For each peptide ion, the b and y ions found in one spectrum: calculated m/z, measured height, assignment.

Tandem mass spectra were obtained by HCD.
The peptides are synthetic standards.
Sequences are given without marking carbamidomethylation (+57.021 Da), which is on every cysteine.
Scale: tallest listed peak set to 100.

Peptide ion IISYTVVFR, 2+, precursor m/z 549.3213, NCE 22
175.119 -> 1 <y1+>
227.175 -> 41 <b2+>
311.190 -> 1 <y5++>
314.207 -> 6 <b3+>
322.187 -> 2 <y2+>
392.721 -> 1 <y6++>
421.256 -> 4 <y3+>
436.237 -> 1 <y7++>
477.271 -> 1 <b4+>
492.779 -> 2 <y8++>
520.324 -> 5 <y4+>
578.318 -> 1 <b5+>
621.372 -> 10 <y5+>
677.387 -> 1 <b6+>
776.455 -> 1 <b7+>
784.435 -> 9 <y6+>
871.467 -> 100 <y7+>
984.551 -> 5 <y8+>

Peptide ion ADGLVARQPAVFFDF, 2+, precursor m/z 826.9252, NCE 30
166.086 -> 18 <y1+>
187.071 -> 4 <b2+>
244.093 -> 22 <b3+>
281.113 -> 49 <y2+>
357.177 -> 18 <b4+>
406.225 -> 3 <b8++>
428.182 -> 16 <y3+>
454.751 -> 8 <b9++>
456.245 -> 9 <b5+>
490.270 -> 24 <b10++>
527.282 -> 2 <b6+>
539.804 -> 20 <b11++>
575.250 -> 11 <y4+>
613.338 -> 9 <b12++>
674.318 -> 1 <y5+>
683.383 -> 19 <b7+>
811.442 -> 33 <b8+>
842.408 -> 7 <y7+>
908.495 -> 3 <b9+>
979.532 -> 34 <b10+>
1078.600 -> 100 <b11+>
1126.568 -> 9 <y9+>
1225.669 -> 47 <b12+>
1296.674 -> 11 <y11+>
1372.737 -> 9 <b13+>
1487.764 -> 4 <b14+>

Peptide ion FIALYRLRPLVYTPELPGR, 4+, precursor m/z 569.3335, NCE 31
165.100 -> 19 <y3++>
175.119 -> 18 <y1+>
232.140 -> 7 <y2+>
261.160 -> 14 <b2+>
329.193 -> 100 <y3+>
334.690 -> 70 <y6++>
442.277 -> 47 <y4+>
516.280 -> 8 <y9++>
571.320 -> 28 <y5+>
622.387 -> 4 <b10++>
648.379 -> 3 <y16+++>
668.373 -> 75 <y6+>
671.922 -> 50 <b11++>
672.058 -> 99 <y17+++>
709.753 -> 23 <y18+++>
753.453 -> 73 <b12++>
803.977 -> 67 <b13++>
917.025 -> 67 <b15++>
973.567 -> 5 <b16++>

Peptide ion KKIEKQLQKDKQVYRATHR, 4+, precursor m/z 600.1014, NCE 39
129.102 -> 100 <b2++>
175.119 -> 40 <y1+>
257.197 -> 7 <b2+>
312.178 -> 3 <y2+>
370.281 -> 4 <b3+>
378.242 -> 2 <b6++>
402.217 -> 2 <y6++>
413.226 -> 3 <y3+>
434.784 -> 2 <b7++>
451.751 -> 2 <y7++>
467.928 -> 2 <y11+++>
484.263 -> 7 <y4+>
499.303 -> 6 <b12+++>
515.781 -> 5 <y8++>
548.309 -> 2 <y13+++>
579.828 -> 56 <y9++>
590.996 -> 4 <y14+++>
627.419 -> 2 <b5+>
633.694 -> 19 <y15+++>
637.342 -> 30 <y10++>
676.708 -> 17 <y16+++>
701.389 -> 36 <y11++>
714.403 -> 19 <y17+++>
755.477 -> 2 <b6+>
757.101 -> 20 <y18+++>
765.418 -> 33 <y12++>
821.960 -> 40 <y13++>
885.990 -> 22 <y14++>
950.037 -> 10 <y15++>
1014.559 -> 11 <y16++>
1071.101 -> 2 <y17++>
1158.649 -> 2 <y9+>

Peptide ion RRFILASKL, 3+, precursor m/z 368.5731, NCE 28
132.102 -> 44 <y1+>
157.108 -> 3 <b2++>
230.643 -> 4 <b3++>
260.197 -> 27 <y2+>
287.185 -> 4 <b4++>
313.210 -> 2 <b2+>
343.727 -> 12 <b5++>
347.229 -> 3 <y3+>
379.245 -> 32 <b6++>
418.266 -> 5 <y4+>
422.761 -> 52 <b7++>
486.809 -> 100 <b8++>
531.350 -> 4 <y5+>
573.362 -> 2 <b4+>
686.446 -> 3 <b5+>
757.483 -> 6 <b6+>
844.515 -> 2 <b7+>

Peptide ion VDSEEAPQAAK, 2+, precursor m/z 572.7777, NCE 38
147.113 -> 14 <y1+>
215.103 -> 47 <b2+>
218.150 -> 6 <y2+>
289.187 -> 25 <y3+>
302.135 -> 8 <b3+>
417.246 -> 6 <y4+>
514.298 -> 100 <y5+>
585.336 -> 40 <y6+>
714.378 -> 35 <y7+>
843.421 -> 11 <y8+>
930.453 -> 34 <y9+>
1045.480 -> 22 <y10+>

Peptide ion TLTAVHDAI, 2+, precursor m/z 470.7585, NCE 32
132.102 -> 100 <y1+>
203.139 -> 8 <y2+>
215.139 -> 67 <b2+>
455.225 -> 89 <y4+>
554.293 -> 26 <y5+>
625.330 -> 18 <y6+>
726.378 -> 69 <y7+>
809.415 -> 9 <b8+>

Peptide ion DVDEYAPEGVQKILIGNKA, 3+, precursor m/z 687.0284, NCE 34
215.103 -> 51 <b2+>
218.150 -> 24 <y2+>
330.130 -> 39 <b3+>
332.193 -> 6 <y3+>
389.214 -> 32 <y4+>
459.172 -> 15 <b4+>
502.298 -> 17 <y5+>
570.859 -> 9 <y11++>
615.382 -> 15 <y6+>
635.380 -> 5 <y12++>
683.906 -> 100 <y13++>
719.425 -> 35 <y14++>
728.466 -> 8 <y7+>
800.956 -> 13 <y15++>
856.561 -> 6 <y8+>
922.991 -> 12 <y17++>
984.620 -> 13 <y9+>
1140.710 -> 9 <y11+>
1269.753 -> 5 <y12+>
1366.805 -> 16 <y13+>

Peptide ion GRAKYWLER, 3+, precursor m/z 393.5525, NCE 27
175.119 -> 23 <y1+>
207.135 -> 3 <b4++>
209.126 -> 2 <y3++>
214.130 -> 8 <b2+>
285.167 -> 6 <b3+>
288.666 -> 29 <b5++>
302.166 -> 4 <y4++>
304.162 -> 37 <y2+>
381.706 -> 20 <b6++>
383.698 -> 5 <y5++>
413.262 -> 47 <b4+>
417.246 -> 100 <y3+>
438.248 -> 4 <b7++>
447.745 -> 1 <y6++>
483.264 -> 2 <y7++>
502.769 -> 1 <b8++>
576.325 -> 11 <b5+>
603.325 -> 45 <y4+>
762.405 -> 2 <b6+>
766.388 -> 6 <y5+>
875.489 -> 1 <b7+>